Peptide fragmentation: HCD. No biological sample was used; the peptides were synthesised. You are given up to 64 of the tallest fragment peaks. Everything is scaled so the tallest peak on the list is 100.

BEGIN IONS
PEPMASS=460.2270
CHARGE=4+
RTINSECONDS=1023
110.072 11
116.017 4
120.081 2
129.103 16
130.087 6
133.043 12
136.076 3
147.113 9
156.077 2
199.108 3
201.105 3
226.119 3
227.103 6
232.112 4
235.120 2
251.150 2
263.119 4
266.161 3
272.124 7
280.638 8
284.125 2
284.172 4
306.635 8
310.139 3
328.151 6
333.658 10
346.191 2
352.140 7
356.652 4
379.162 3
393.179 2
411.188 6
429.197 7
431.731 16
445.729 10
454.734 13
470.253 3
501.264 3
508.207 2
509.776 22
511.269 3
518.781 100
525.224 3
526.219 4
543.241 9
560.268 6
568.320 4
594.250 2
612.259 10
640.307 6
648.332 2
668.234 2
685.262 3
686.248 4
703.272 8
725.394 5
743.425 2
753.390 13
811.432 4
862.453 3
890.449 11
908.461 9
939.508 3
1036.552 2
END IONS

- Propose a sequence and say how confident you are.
  PETTNC[+57.0215]VPQERELHK
Match confidence: almost certain

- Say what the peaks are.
  518.781 -> y8^2 | 509.776 -> y8-H2O^2 | 129.103 -> y1-H2O | 753.390 -> PQEREL internal | 133.043 -> Imm-C(cam) | 110.072 -> Imm-H | 147.113 -> y1 | 543.241 -> b5 | 703.272 -> b6 | 429.197 -> b4 | 130.087 -> y1-NH3 | 328.151 -> b3 | 640.307 -> PQERE internal | 411.188 -> b4-H2O | 227.103 -> b2 | 568.320 -> y9^2 | 284.172 -> y2 | 526.219 -> b5-NH3 | 811.432 -> y6 | 686.248 -> b6-NH3 | 939.508 -> y7 | 226.119 -> PQ internal | 685.262 -> b6-H2O | 266.161 -> y2-H2O | 310.139 -> b3-H2O | 199.108 -> a2 | 525.224 -> b5-H2O | 470.253 -> y7^2 | 346.191 -> y8^3 | 251.150 -> LH internal | 648.332 -> y10^2 | 1036.552 -> y8

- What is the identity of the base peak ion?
  Peak at m/z 518.781, assigned y8^2: the last 8 residues (PQERELHK), charge 2+.

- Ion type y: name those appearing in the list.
  y1, y2, y6, y7, y8, y9 and y10.

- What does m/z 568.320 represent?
  Ion y9^2 is the peak at m/z 568.320: the last 9 residues (VPQERELHK), charge 2+.

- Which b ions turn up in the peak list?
  b2, b3, b4, b5 and b6.